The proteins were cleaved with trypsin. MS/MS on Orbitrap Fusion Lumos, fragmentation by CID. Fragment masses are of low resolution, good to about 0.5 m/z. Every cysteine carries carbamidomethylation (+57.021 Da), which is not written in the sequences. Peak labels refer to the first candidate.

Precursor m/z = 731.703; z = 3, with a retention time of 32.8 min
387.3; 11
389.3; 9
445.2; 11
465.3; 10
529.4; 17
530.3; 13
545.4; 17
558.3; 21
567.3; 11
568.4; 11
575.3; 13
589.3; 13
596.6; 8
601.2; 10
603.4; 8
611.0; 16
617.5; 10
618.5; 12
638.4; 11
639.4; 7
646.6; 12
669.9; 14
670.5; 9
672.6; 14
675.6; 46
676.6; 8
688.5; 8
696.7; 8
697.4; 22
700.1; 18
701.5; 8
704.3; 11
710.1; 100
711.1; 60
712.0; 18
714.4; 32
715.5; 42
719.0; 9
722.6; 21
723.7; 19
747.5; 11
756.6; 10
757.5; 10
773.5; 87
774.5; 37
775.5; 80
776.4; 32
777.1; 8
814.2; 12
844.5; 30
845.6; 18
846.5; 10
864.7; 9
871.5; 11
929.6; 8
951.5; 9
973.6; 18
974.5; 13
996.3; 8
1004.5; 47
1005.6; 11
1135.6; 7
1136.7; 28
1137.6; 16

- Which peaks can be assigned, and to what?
  - 389.3: y3 +TLR
- 545.4: y5 +GV
- 773.5: y7 +PM
- 387.3: y7^2
- 844.5: y8 +A
- 973.6: y9 +E
- 1136.7: y10 +Y
- 710.1: y13^2 +PGQ
- 814.2: y15^2 +AH
- 1004.5: y19^2
- 567.3: b6
- 638.4: b7 +A
- 775.5: b8 +H
- 929.6: b10 +PG
- 465.3: b10^2
- 529.4: b11^2 +Q
- 611.0: b12^2 +Y
- 675.6: b13^2 +E
- 747.5: a8
- 774.5: y7 M+1
- 776.4: b8 M+1
- 845.6: y8 M+1
- 974.5: y9 M+1
- 1137.6: y10 M+1

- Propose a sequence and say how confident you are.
  SVSGHVAHPGQYEAPMGVTLR, probability 99%

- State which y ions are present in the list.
  y3, y5, y7, y8, y9, y10, y13, y15 and y19.

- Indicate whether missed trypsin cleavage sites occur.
  No missed cleavages.